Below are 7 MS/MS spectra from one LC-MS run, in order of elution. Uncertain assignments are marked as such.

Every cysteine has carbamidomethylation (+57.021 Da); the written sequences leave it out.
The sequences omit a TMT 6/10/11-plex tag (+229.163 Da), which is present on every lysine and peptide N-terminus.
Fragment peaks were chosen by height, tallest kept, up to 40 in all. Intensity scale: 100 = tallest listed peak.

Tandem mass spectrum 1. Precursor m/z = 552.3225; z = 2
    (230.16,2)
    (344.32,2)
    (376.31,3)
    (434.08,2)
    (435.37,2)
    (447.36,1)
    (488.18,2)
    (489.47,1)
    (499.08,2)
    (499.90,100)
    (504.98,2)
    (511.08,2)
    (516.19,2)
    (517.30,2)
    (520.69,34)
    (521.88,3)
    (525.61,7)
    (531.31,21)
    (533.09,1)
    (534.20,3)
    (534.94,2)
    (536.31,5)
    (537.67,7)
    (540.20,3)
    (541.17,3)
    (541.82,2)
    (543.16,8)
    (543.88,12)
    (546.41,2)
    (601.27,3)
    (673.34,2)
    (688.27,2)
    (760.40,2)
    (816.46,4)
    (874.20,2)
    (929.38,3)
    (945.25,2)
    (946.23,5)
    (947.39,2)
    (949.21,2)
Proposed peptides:
#1 NSGLSQLR [90%]
Molecular formula: C43[13C]4H83N14[15N]O15; Calculated mass: 1102.6298 Da; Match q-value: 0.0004; From protein: Probable E3 ubiquitin-protein ligase HECTD4 (HECTD4, Q9Y4D8)
What each peak is: [(760.40, "y7"), (344.32, "b1"), (601.27, "b4"), (816.46, "b6"), (929.38, "b7")]

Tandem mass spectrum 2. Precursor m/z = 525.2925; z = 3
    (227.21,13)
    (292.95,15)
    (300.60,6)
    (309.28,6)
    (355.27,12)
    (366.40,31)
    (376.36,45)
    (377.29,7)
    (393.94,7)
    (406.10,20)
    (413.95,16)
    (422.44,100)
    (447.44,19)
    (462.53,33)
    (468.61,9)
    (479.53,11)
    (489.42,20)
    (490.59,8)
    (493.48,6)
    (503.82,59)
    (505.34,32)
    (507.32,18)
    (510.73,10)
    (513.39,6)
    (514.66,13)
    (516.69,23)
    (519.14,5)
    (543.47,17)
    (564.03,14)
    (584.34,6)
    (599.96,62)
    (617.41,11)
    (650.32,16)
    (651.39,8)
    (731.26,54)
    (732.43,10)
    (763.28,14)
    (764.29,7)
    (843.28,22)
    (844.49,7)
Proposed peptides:
#1 QM[+15.9949]PEPEQLK [95%]
Molecular formula: C63[13C]8H118N14[15N]2O21S; Calculated mass: 1572.8587 Da; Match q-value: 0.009; From protein: Protein diaphanous homolog 1 (DIAPH1, O60610)
What each peak is: [(376.36, "y1"), (489.42, "y2"), (617.41, "y3"), (309.28, "y3²⁺"), (422.44, "y5²⁺"), (505.34, "b2"), (731.26, "b4"), (366.40, "b4²⁺"), (479.53, "b6²⁺"), (543.47, "b7²⁺"), (599.96, "b8²⁺"), (584.34, "b3-H2O"), (377.29, "y1 M+1"), (490.59, "y2 M+1"), (732.43, "b4 M+1")]

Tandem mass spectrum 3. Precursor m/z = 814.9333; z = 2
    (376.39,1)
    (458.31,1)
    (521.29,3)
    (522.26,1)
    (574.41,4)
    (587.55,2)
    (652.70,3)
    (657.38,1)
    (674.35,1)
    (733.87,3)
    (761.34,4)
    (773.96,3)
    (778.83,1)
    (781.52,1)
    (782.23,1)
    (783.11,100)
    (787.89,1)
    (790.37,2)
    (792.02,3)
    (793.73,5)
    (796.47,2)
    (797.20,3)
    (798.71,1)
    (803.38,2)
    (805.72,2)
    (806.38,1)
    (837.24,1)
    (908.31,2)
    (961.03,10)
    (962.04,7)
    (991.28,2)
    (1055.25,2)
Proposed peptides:
#1 VEESYAM[+15.9949]PTK [90%]
Molecular formula: C66[13C]8H119N13[15N]2O23S; Calculated mass: 1627.8533 Da; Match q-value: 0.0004; From protein: Large ribosomal subunit protein mL48 (MRPL48, Q96GC5)
What each peak is: [(574.41, "y3"), (908.31, "b6"), (1055.25, "b7"), (805.72, "precursor-H2O²⁺")]

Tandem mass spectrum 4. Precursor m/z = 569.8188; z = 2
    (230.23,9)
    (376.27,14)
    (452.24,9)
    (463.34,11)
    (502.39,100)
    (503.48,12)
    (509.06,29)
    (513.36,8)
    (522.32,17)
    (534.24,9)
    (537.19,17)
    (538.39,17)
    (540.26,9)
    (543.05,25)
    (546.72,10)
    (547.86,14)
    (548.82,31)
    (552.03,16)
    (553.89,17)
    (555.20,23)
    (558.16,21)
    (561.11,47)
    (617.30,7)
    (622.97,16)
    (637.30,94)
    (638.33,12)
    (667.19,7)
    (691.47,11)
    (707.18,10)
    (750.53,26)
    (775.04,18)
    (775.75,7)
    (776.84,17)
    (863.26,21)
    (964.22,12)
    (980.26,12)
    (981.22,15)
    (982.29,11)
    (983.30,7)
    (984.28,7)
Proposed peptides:
#1 YEDLLTR [99%]
Molecular formula: C48[13C]4H84N11[15N]O16; Calculated mass: 1137.6233 Da; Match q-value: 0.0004; From protein: Growth/differentiation factor 15 (GDF15, Q99988)
What each peak is: [(502.39, "y4"), (617.30, "y5"), (522.32, "b2"), (637.30, "b3"), (750.53, "b4"), (561.11, "precursor-H2O²⁺"), (503.48, "y4 M+1"), (638.33, "b3 M+1")]

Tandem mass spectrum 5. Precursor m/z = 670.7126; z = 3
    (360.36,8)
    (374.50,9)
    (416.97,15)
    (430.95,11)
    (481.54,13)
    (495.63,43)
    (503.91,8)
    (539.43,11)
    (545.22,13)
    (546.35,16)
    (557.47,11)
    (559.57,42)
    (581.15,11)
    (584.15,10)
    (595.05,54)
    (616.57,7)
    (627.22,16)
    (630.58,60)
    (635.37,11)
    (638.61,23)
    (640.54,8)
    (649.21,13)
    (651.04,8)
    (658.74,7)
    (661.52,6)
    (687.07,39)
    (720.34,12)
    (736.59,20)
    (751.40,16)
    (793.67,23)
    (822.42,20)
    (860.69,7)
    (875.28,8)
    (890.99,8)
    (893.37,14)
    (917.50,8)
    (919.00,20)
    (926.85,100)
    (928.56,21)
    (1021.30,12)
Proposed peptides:
#1 KCLEQAALVNYSR [99%]
Molecular formula: C82[13C]8H150N22[15N]2O25S; Calculated mass: 2009.1134 Da; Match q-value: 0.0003; From protein: Calcium-dependent secretion activator 1 (CADPS, Q9ULU8)
What each peak is: [(539.43, "y4"), (751.40, "y6"), (822.42, "y7"), (893.37, "y8"), (374.50, "b2²⁺"), (860.69, "b3"), (430.95, "b3²⁺"), (495.63, "b4²⁺"), (595.05, "b6²⁺"), (630.58, "b7²⁺"), (687.07, "b8²⁺"), (736.59, "b9²⁺"), (793.67, "b10²⁺"), (919.00, "b12²⁺"), (559.57, "b5²⁺ or a1")]

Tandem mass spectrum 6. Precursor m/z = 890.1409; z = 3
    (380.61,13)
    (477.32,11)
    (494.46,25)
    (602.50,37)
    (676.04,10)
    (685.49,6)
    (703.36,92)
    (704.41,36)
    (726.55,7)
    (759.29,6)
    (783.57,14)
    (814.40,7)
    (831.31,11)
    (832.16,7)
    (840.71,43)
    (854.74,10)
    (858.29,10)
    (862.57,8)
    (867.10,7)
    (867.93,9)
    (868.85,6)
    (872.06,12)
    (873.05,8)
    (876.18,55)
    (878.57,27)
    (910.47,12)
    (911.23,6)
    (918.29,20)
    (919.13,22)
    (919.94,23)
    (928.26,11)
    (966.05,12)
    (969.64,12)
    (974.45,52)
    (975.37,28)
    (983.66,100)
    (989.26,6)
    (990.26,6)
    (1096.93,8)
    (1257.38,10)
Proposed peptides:
#1 GKDLDTDFTNNASQPETK [99%]
Molecular formula: C106[13C]12H189N26[15N]3O40; Calculated mass: 2667.3960 Da; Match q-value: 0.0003; From protein: Carboxypeptidase D (CPD, O75976)
What each peak is: [(477.32, "y2"), (703.36, "y4"), (831.31, "y5"), (918.29, "y6"), (989.26, "y7"), (759.29, "b3"), (380.61, "b3²⁺"), (494.46, "b5²⁺"), (602.50, "b7²⁺"), (676.04, "b8²⁺"), (726.55, "b9²⁺"), (783.57, "b10²⁺"), (840.71, "b11²⁺"), (876.18, "b12²⁺"), (919.94, "b13²⁺"), (983.66, "b14²⁺"), (1096.93, "b16²⁺"), (685.49, "y4-H2O"), (814.40, "y5-NH3"), (867.10, "b12-H2O²⁺"), (910.47, "b13-H2O²⁺"), (974.45, "b14-H2O²⁺"), (704.41, "y4 M+1"), (832.16, "y5 M+1")]

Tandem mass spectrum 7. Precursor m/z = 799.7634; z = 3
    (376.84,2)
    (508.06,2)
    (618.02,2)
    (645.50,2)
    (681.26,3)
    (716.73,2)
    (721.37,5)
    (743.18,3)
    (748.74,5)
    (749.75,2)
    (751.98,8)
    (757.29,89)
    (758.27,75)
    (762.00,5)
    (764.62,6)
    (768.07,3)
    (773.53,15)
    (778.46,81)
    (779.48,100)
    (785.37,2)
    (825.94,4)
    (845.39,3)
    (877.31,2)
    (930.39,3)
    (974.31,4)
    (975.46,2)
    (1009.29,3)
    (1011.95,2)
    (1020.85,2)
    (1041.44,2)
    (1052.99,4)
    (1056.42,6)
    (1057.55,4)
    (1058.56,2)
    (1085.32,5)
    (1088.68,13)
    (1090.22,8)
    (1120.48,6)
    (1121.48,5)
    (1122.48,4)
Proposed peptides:
#1 SGTGIAAM[+15.9949]SVM[+15.9949]RPEQIMK [60%]
#2 SGTGIAAM[+15.9949]SVMRPEQIM[+15.9949]K [20%]
#3 SGTGIAAMSVM[+15.9949]RPEQIM[+15.9949]K [5%]
Too few site-determining ions to place the modification firmly.
From protein: V-type proton ATPase 16 kDa proteolipid subunit c (ATP6V0C, P27449)
What each peak is for the first candidate: [(1120.48, "b10"), (1121.48, "b10 M+1")]

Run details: The material is from Homo sapiens. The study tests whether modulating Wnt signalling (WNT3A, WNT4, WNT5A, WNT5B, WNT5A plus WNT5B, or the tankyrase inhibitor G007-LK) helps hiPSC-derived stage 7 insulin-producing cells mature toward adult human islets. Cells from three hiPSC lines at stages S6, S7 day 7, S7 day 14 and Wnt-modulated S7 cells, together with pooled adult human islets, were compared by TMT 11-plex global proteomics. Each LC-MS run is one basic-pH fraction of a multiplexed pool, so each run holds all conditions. Recorded for this sample: run type: fraction series; material: hiPSC-derived pancreatic endocrine cells and adult pancreatic islets (mixed in TMT pool); extract: basic pH reversed-phase peptide fraction. Protease used: trypsin. Tandem mass spectra were obtained on Orbitrap Fusion by means of CID fragmentation. Fragment masses are of low resolution, good to about 0.5 m/z.